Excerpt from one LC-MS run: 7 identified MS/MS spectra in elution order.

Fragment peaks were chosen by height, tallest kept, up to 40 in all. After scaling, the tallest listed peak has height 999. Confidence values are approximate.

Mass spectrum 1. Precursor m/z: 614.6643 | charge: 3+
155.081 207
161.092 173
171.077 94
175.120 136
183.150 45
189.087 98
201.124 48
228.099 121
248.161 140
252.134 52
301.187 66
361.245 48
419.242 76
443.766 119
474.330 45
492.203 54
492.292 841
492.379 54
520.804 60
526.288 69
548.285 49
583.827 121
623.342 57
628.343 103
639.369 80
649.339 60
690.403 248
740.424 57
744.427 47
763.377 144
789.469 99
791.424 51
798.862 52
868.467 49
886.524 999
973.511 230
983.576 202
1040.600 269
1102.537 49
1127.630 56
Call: VKTPSQVEPLNTEIMR (confidence 0.90)
Precursor error: -0.3 ppm
What each peak is:
y8+: 973.511
y6+: 763.377
y1+: 175.120
y3+: 419.242
y5+: 649.339
b7+: 740.424
b6-H2O+: 623.342
y4+: 548.285
y9+: 1102.537

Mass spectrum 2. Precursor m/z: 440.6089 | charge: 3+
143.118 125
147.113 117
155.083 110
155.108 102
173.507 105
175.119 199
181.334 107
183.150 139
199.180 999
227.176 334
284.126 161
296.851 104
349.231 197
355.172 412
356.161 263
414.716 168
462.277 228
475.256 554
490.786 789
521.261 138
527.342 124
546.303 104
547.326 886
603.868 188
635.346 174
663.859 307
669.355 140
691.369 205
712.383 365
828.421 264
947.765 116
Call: ILLGPEGIPVRR (confidence 0.99)
Precursor error: -2.7 ppm
What each peak is:
a2+: 199.180
y10++: 547.326
y9++: 490.786
b2+: 227.176
y8++: 462.277
y1+: 175.119
y6++: 349.231
y11++: 603.868
int(GPE): 284.126
y4+: 527.342
int(GP): 155.083

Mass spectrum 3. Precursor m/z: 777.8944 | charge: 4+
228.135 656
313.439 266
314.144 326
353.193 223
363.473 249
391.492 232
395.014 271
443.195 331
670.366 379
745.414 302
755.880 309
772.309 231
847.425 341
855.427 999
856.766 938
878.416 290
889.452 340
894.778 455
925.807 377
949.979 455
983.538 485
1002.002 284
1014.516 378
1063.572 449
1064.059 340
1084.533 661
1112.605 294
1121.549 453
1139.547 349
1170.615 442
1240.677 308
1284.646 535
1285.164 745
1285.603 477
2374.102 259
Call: AQNLNPMVDVKVDTEDVEKKPESFFTK (confidence 0.90)
Precursor error: -0.0 ppm
What each peak is:
y7+: 855.427
y22+++: 856.766
y22++: 1284.646
y8+: 983.538
y23+++: 894.778
y16++: 949.979
y18++: 1063.572
y20++: 1170.615
y11++: 670.366
int(PMVD): 443.195
b3+: 314.144
y10+: 1240.677

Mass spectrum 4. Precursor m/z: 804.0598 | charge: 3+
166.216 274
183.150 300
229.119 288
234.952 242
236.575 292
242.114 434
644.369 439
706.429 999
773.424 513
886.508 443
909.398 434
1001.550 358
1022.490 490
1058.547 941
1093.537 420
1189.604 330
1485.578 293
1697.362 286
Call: DGETIHQQLAQMGDLEAIDVAR (confidence 0.90)
Precursor error: -0.8 ppm
What each peak is:
y10+: 1058.547
y7+: 773.424
b9+: 1022.490
y8+: 886.508
y6+: 644.369
b8+: 909.398
b10+: 1093.537
y11+: 1189.604
int(DL): 229.119

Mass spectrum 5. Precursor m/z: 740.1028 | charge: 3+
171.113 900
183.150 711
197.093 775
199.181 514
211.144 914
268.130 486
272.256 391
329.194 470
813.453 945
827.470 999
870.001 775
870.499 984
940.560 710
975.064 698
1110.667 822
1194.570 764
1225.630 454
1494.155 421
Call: VAVPLLSSGGQVAVLELQKPGR (confidence 0.90)
Precursor error: +0.9 ppm
What each peak is:
y7+: 827.470
y17++ iso1: 870.499
y16++: 813.453
int(PL): 211.144
b2+: 171.113
y10+: 1110.667
y17++: 870.001
int(PL-CO): 183.150
y8+: 940.560
y19++: 975.064
y3+: 329.194

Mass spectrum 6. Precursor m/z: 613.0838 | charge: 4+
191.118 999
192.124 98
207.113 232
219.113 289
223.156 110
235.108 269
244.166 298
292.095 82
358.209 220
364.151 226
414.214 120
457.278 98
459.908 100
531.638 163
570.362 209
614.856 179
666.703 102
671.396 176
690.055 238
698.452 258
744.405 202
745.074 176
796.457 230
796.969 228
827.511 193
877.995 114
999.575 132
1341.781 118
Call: AFYAELYHIISSNLEKIVNPK (confidence 0.99)
Precursor error: +0.3 ppm
What each peak is:
a2+: 191.118
y2+: 244.166
b2+: 219.113
int(YA): 235.108
y6+: 698.452
y18+++: 690.055
int(YA-CO): 207.113
y14++: 796.457
int(YAE): 364.151
y3+: 358.209
y5+: 570.362
y19+++: 744.405
y7+: 827.511
y11++: 614.856
y12++: 671.396
int(LYH): 414.214
y12+: 1341.781
y15++: 877.995
y4+: 457.278

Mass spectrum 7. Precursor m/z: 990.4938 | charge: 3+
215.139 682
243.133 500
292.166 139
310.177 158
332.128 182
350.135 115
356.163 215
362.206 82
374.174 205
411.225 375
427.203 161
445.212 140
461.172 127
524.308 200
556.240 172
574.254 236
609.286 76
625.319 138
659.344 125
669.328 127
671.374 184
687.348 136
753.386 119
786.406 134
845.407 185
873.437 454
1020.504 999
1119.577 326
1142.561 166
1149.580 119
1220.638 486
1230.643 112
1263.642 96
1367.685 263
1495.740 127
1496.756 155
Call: EIMAEIYKNGPVEGAFTVFSDFLTYK (confidence 0.99)
Precursor error: +0.9 ppm
What each peak is:
y8+: 1020.504
a2+: 215.139
b2+: 243.133
y10+: 1220.638
y7+: 873.437
y3+: 411.225
y9+: 1119.577
y11+: 1367.685
b5+: 574.254
b3-H2O+: 356.163
b3+: 374.174
y4+: 524.308
y5+: 671.374
int(MAE): 332.128
b5-H2O+: 556.240
b4-H2O+: 427.203
y2+: 310.177
y13+ iso1: 1496.756
b4+: 445.212
y2-H2O+: 292.166
b6+: 687.348
y6+: 786.406
y13+: 1495.740
b6-H2O+: 669.328
a6+: 659.344
b10+: 1149.580
int(FSD): 350.135
int(FLT): 362.206

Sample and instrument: The origin of the sample is Mus musculus. Peptides were generated by digestion with trypsin. Note that the data were acquired on Orbitrap Exploris 480 with HCD fragmentation.